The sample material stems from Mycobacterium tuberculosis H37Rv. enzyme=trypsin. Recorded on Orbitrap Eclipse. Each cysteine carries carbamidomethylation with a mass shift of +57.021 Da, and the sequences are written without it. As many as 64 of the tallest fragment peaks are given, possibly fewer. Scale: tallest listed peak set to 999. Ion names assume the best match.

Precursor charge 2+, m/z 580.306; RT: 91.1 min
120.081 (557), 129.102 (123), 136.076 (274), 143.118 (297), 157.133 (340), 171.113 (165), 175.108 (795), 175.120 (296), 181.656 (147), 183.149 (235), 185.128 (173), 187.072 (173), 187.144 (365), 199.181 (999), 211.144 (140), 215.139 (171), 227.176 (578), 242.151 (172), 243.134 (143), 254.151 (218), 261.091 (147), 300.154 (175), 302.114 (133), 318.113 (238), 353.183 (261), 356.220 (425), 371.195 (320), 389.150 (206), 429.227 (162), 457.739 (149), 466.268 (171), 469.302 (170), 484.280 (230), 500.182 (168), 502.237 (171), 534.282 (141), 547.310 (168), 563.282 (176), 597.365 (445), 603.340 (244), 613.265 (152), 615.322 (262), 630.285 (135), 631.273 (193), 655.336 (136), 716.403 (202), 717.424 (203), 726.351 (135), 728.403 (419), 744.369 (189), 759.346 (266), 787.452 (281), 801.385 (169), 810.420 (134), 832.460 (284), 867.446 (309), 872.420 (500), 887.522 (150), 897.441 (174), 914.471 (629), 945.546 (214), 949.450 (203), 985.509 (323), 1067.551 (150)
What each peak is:
175.108  y2
227.176  b2
356.220  b3
469.302  b4
597.365  b5
728.403  b6
914.471  b8
985.509  b9
897.441  b8-NH3
1067.551  b10-NH3
199.181  a2
318.113  internal-MEG
353.183  internal-ELQ-H2O
371.195  internal-ELQ
389.150  internal-QME
484.280  internal-IELQ
502.237  internal-ELQM
Peptide call: LIELQMEGAVG 99%
Mods: none
Intensity explained: 40%
Bond coverage: 7 of 10
Taxon: Mycobacterium tuberculosis